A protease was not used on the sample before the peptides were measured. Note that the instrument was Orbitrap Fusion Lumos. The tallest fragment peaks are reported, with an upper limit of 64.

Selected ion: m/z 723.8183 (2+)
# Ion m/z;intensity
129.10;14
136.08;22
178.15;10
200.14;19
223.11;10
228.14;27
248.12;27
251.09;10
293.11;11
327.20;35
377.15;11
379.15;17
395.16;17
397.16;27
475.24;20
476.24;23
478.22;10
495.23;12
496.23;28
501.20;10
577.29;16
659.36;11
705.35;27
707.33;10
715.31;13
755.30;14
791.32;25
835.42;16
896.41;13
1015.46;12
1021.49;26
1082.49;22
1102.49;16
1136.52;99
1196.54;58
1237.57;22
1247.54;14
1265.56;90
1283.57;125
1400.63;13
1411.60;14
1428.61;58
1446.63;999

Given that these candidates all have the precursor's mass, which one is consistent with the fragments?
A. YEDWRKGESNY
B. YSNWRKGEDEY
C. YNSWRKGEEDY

B; YSNWRKGEDEY.

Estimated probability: 0.99
Marked peaks:
  1446.63 p
  1283.57 y10
  1136.52 b9
  1265.56 b10
  1196.54 y9
  1021.49 b8
  136.08 imm(Y)
  1082.49 y8
  1237.57 a10
  835.42 b6
  1247.54 b10-18
  715.31 p-17(2+)
  896.41 y7
  293.11 y2-18
  707.33 b5
  223.11 a2